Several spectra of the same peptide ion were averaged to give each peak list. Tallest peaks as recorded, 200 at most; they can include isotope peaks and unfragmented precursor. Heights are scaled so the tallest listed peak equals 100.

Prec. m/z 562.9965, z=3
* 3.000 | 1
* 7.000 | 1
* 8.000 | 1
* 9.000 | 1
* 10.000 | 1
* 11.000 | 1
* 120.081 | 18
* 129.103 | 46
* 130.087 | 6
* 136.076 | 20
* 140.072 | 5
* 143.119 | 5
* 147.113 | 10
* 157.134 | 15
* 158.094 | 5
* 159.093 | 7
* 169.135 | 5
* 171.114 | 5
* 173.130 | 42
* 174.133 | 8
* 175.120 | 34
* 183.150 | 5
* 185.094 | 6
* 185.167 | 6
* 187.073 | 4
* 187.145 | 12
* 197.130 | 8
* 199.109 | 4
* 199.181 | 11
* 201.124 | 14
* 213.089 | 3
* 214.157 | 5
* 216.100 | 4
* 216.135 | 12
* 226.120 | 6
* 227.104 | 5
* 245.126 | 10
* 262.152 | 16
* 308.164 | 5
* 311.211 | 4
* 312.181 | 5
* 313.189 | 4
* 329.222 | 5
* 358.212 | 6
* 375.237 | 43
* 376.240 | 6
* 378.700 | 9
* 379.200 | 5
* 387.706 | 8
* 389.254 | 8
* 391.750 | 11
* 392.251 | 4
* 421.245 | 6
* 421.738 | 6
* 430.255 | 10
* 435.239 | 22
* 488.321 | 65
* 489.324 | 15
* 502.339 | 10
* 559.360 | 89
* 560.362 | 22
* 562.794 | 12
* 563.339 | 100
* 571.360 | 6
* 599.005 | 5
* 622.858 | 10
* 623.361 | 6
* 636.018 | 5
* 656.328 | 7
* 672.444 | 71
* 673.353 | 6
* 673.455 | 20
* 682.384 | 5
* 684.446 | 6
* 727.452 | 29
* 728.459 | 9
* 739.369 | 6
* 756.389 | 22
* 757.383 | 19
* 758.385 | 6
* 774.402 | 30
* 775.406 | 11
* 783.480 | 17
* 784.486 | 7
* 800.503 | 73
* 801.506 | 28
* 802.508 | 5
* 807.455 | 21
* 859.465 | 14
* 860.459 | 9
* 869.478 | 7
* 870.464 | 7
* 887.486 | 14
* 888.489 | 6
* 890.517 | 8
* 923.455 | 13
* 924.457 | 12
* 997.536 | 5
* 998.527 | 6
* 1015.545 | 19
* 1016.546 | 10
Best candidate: SKLTENTLQLAIISR, very high
PTMs: none | From protein: Chaperone protein FimC (fimC, P31697) | Protein positions: 132-146
Marked peaks: y5 at 559.360 | y7 at 800.503 | y6 at 672.444 | y4 at 488.321 | y3 at 375.237 | internal-IS-28 at 173.130 | y1 at 175.120 | b7 at 774.402 | y7 M+1 at 801.506 | b7-18 at 756.389 | b8-18^2 at 435.239 | y5 M+1 at 560.362 | y6 M+1 at 673.455 | b9 at 1015.545 | b7-17 at 757.383 | y7-17 at 783.480 | y2 at 262.152 | y4 M+1 at 489.324 | b8 at 887.486 | internal-IS at 201.124 | b2 at 216.135 | y7-18^2 at 391.750 | b7 M+1 at 775.406 | y2-17 at 245.126 | b9 M+1 at 1016.546 | b7-18^2 at 378.700 | internal-IS-28 M+1 at 174.133 | b7^2 at 387.706 | b8-17 at 870.464 | b6-17 at 656.328 | y7-17 M+1 at 784.486 | b8-18 at 869.478 | y3 M+1 at 376.240 | b8 M+1 at 888.489 | y3-17 at 358.212 | b9-17 at 998.527 | b6 at 673.353 | b7-17 M+1 at 758.385 | y7 M+2 at 802.508 | y1-17 at 158.094 | b7-18^2 M+1 at 379.200 | b3 at 329.222 | b9-18 at 997.536 | internal-QLA at 313.189 | y7-18^2 M+1 at 392.251 | b2-17 at 199.109 | b3-18 at 311.211 | internal-NT at 216.100

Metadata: Sample: Escherichia coli. The data were collected using HCD fragmentation.